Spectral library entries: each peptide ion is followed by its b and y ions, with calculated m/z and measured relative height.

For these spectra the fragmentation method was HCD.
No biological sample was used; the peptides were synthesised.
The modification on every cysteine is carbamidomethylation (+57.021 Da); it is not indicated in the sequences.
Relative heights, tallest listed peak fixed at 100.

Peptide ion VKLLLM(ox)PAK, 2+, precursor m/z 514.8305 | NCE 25
147.113 4 y1
228.171 36 b2
315.203 10 y3
341.255 10 b3
454.339 4 b4
462.238 7 y4
465.296 36 y8++
567.423 3 b5
575.322 16 y5
688.406 30 y6
714.458 5 b6
801.490 100 y7
882.548 4 b8
929.585 2 y8

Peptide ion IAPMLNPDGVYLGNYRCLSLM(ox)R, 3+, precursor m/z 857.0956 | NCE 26
175.119 1 y1
185.128 3 b2
282.181 3 b3
413.222 4 b4
526.306 3 b5
640.349 3 b6
781.384 4 y12++
859.429 18 y14++
916.943 6 y15++
965.469 100 y16++
1022.491 48 y17++
1079.033 37 y18++
1144.553 10 y19++
1193.079 25 y20++

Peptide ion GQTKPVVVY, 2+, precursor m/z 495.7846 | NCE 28
182.081 82 y1
186.087 8 b2
281.150 31 y2
287.135 3 b3
306.179 1 b6++
355.713 4 b7++
405.248 1 b8++
415.230 2 b4
576.339 3 y5
611.351 17 b6
704.434 3 y6
710.420 100 b7
805.482 11 y7
809.488 45 b8

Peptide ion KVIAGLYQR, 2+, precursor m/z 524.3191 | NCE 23
175.119 5 y1
228.171 18 b2
303.178 2 y2
341.255 11 b3
410.737 3 y7++
412.292 8 b4
466.241 6 y3
579.325 4 y4
582.397 4 b6
636.346 32 y5
707.383 46 y6
745.461 3 b7
820.468 100 y7
873.519 3 b8
919.536 51 y8

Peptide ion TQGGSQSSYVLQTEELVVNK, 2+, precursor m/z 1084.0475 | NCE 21
261.156 67 y2
360.224 100 y3
459.293 33 y4
931.509 33 y8
969.494 67 y18++
995.443 67 b10
1059.568 33 y9
1172.652 100 y10
1271.721 67 y11

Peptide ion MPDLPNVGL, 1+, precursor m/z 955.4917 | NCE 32
189.123 1 y2
229.101 8 b2
288.192 5 y3
344.127 54 b3
402.235 3 y4
457.212 37 b4
499.287 100 y5
554.264 4 b5
612.372 10 y6
668.307 14 b6
767.376 24 b7

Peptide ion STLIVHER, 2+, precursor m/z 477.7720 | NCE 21
175.119 8 y1
189.087 29 b2
270.648 3 y4++
302.171 37 b3
304.162 12 y2
327.190 14 y5++
383.732 85 y6++
415.255 26 b4
434.256 15 y7++
441.220 44 y3
514.324 7 b5
540.289 100 y4
651.382 4 b6
653.373 62 y5
766.457 36 y6
780.425 4 b7